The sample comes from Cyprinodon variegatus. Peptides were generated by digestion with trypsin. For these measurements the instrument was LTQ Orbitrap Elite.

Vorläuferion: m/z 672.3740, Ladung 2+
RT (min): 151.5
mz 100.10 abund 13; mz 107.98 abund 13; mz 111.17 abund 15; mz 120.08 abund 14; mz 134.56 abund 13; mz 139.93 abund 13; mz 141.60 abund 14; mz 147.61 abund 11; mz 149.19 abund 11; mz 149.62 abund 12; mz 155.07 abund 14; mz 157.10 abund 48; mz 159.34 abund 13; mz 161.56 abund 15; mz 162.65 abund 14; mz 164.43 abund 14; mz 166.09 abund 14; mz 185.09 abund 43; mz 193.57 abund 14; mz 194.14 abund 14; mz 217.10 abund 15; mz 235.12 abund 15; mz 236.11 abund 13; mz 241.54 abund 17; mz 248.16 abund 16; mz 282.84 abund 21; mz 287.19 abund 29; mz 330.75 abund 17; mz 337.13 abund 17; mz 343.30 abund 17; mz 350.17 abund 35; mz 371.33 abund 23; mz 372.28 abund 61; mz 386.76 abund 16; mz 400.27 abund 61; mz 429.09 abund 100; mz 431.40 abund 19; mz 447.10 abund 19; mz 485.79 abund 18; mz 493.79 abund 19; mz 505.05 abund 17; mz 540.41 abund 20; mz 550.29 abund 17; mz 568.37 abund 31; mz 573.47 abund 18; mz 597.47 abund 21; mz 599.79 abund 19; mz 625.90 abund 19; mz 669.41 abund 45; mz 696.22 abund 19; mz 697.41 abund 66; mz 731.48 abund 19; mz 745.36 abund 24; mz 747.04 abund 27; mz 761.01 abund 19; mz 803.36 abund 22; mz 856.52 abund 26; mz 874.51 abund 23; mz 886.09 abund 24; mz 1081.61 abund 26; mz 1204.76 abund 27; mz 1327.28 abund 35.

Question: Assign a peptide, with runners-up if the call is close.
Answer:
- [+229.1629]-GIPAEPLSPSF (secure, 99%)

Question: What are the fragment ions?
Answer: b5 697.41, a2 372.28, b2 400.27, a5 669.41, y3 350.17, b4 568.37, b1 287.19, y5 550.29, y1 166.09, imm F 120.08

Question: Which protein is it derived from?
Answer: Beta-hexosaminidase (A0A3Q2CRX3), residues 528 to 538; it is shared, with other genes numbering 1.

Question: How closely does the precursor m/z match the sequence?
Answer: Compared with the calculated m/z (672.3741), the error amounts to -0.1 ppm.

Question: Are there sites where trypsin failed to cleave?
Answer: Count: 0.